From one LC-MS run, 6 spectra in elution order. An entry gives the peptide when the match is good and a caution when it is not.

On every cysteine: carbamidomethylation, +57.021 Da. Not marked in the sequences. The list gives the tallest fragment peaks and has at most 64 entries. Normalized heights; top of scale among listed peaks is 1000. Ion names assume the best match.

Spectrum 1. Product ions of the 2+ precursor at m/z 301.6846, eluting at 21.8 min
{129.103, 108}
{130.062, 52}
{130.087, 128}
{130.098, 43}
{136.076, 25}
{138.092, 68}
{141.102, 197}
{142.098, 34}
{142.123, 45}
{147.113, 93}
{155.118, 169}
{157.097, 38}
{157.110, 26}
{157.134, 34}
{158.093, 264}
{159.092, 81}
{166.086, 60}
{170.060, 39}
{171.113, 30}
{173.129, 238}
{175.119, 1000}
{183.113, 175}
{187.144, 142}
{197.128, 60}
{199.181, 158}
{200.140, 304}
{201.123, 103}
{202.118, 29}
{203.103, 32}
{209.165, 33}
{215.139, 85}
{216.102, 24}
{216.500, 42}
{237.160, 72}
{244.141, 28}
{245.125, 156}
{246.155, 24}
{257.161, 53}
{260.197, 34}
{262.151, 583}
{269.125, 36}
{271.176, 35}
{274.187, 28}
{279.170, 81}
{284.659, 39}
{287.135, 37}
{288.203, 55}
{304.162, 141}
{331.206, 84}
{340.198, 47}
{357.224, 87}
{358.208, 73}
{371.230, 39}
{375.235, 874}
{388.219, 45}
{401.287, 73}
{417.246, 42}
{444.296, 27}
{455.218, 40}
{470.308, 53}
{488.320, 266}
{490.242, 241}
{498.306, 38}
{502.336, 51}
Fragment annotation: none made
What it could be: unidentified
Observed mass: 601.355 Da

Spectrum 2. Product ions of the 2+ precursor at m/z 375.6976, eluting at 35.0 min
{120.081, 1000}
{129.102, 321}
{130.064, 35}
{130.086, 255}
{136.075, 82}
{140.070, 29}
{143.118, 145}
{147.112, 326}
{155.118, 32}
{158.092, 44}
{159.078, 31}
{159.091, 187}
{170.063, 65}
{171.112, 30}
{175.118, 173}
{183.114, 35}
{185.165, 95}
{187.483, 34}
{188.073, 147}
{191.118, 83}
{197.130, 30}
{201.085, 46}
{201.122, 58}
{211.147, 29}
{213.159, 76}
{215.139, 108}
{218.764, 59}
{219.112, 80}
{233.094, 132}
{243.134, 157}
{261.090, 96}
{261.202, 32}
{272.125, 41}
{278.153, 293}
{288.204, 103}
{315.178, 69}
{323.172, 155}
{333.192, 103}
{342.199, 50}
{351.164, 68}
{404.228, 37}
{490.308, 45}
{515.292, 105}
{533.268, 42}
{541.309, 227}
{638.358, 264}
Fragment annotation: none made
What it could be: none found
Observed mass: 749.381 Da

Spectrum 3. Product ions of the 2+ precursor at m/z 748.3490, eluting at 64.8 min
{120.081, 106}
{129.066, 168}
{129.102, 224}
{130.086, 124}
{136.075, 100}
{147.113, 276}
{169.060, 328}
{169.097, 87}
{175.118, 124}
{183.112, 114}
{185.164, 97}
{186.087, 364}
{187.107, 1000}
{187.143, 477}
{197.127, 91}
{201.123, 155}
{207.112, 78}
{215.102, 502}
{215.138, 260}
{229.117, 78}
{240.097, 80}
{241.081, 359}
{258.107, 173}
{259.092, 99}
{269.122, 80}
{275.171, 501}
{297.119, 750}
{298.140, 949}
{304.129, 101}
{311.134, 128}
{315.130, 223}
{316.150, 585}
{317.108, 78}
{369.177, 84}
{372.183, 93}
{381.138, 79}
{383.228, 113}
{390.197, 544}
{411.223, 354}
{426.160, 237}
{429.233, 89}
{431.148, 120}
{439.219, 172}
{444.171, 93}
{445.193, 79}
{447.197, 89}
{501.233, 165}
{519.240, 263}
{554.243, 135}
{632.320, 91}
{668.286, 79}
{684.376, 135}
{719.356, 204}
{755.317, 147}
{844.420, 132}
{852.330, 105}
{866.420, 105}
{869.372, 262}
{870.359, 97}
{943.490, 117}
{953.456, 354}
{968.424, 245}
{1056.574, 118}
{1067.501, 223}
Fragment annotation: none made
What it could be: unassigned
Observed mass: 1494.683 Da
Some peaks fit a peptide that may have been co-isolated: DVTIVVNSNDYEK (2+), giving 147.113 -> y1; 215.102 -> b2; 316.150 -> b3; 429.233 -> b4; 439.219 -> y3; 554.243 -> y4; 668.286 -> y5; 755.317 -> y6; 1067.501 -> y9

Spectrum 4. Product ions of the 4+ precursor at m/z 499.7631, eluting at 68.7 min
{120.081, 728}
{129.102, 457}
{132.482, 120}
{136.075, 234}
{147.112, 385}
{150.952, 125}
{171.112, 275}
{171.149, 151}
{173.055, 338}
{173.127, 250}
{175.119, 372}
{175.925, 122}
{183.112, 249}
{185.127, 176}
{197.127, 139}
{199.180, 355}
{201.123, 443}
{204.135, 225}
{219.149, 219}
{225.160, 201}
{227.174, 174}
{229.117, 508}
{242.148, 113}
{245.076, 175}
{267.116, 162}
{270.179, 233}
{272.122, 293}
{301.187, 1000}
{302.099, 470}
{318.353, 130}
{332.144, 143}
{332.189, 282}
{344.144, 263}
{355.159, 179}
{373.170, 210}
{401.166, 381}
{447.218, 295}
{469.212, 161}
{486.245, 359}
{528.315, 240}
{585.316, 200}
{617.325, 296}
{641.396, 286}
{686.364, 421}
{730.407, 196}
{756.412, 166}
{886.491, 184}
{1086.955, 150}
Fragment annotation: none made
What it could be: none found
Observed mass: 1995.023 Da

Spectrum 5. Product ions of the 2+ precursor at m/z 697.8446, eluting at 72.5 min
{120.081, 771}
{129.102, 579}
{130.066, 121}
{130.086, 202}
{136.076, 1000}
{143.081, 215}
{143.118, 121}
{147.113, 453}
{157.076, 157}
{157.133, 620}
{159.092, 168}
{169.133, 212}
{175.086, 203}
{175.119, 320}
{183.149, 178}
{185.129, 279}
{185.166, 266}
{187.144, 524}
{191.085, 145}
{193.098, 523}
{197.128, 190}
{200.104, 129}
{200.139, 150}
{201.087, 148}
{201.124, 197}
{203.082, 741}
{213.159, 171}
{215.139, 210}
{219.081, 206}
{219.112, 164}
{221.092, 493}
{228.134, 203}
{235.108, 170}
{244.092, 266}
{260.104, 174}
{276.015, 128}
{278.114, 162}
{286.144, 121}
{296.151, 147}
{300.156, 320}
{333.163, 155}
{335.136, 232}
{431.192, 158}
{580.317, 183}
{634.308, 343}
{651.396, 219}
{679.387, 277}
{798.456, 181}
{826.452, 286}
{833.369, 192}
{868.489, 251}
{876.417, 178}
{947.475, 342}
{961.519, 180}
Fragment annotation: 136.076 -> immonium Y; 203.082 -> b2-18; 129.102 -> y1-18; 193.098 -> a2; 221.092 -> b2; 147.113 -> y1; 634.308 -> y5; 947.475 -> y8; 335.136 -> b3; 130.086 -> y1-17; 876.417 -> y7; 431.192 -> b4-17
What it could be:
  GYNLAELTQEEK | 85%
Formula: C60H95N15O23
Error: +1.5 ppm
Intensity explained: 36%
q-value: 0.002
Observed mass: 1393.675 Da

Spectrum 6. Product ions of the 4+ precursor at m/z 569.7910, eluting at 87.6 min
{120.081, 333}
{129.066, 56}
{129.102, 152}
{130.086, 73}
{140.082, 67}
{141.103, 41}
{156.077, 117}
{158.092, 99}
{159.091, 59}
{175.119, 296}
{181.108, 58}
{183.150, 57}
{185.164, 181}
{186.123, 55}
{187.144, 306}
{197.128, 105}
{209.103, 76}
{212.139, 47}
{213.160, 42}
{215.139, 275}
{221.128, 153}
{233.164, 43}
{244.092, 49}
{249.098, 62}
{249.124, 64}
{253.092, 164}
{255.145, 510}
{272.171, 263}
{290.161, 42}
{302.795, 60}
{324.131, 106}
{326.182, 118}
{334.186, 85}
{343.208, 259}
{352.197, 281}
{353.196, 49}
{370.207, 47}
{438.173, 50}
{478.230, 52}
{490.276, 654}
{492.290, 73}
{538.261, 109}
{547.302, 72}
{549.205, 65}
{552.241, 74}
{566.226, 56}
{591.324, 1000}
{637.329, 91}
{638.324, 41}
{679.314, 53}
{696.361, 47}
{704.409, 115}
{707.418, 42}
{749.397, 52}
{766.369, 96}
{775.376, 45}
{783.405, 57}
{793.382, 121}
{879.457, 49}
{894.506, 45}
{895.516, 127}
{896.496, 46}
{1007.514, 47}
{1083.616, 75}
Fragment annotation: none made
What it could be: not identified
Observed mass: 2275.135 Da

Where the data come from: Organisms in this study: Candida albicans and Proteus mirabilis HI4320. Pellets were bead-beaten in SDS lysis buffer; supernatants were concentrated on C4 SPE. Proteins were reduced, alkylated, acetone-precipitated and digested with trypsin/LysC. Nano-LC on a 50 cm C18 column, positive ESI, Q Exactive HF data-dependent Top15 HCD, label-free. Conditions of this sample: strain: HI4320; medium: KBM cell culture medium; treatment: none (unconditioned medium); time: 5 h. Proteins were cut into peptides with trypsin. Mass spectrometer: Q Exactive HF.